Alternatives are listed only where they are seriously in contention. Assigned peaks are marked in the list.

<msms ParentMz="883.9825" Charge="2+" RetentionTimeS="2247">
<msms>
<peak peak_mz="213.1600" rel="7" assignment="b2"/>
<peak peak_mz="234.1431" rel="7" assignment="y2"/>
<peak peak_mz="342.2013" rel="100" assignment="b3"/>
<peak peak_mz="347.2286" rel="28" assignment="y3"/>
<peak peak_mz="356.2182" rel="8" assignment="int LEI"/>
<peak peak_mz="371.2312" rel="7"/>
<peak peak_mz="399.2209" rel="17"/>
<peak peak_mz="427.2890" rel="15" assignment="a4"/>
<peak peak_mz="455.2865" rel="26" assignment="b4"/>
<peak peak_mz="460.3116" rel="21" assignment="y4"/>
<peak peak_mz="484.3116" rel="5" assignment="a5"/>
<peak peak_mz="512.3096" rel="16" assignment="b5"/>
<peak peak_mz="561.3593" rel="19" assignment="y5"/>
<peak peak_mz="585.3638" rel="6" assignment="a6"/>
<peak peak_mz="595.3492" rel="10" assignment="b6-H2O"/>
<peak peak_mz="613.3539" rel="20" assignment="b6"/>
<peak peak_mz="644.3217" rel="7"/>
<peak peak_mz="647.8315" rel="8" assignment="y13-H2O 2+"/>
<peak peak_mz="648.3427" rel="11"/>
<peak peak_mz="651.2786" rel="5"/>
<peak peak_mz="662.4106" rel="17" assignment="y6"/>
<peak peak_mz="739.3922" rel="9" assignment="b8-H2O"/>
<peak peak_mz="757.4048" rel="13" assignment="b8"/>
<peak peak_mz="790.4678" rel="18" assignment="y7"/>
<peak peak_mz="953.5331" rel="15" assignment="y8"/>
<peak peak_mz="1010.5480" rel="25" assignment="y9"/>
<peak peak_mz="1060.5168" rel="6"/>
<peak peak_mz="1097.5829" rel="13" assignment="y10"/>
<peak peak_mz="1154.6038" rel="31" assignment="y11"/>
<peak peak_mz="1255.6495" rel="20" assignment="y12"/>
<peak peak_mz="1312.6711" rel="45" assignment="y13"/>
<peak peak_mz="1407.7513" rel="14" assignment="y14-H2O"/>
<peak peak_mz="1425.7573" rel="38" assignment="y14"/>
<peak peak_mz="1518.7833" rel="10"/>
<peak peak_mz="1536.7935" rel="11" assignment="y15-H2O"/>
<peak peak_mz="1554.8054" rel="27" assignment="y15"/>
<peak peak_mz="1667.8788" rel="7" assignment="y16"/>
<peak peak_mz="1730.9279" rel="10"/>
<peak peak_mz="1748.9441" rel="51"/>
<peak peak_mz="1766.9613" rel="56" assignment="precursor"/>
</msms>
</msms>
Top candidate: VLEIGTGSGYQTTILSK (almost certain, 99%)
Modified residues: none; Molecular formula: C78H131N19O27; Matched intensity: 84%; Bonds covered: 15 of 16; Organism: Caulobacter vibrioides

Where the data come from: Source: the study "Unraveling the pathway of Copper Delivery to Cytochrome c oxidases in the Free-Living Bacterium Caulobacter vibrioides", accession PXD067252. Origin (species): Caulobacter vibrioides NA1000. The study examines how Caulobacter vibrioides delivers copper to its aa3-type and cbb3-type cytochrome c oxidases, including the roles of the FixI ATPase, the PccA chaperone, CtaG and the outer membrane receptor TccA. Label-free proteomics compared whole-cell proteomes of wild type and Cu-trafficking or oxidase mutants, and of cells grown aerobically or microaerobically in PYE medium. Recorded for this sample: strain: NA1000; material: whole cells. Enzyme: trypsin. Run on timsTOF Pro.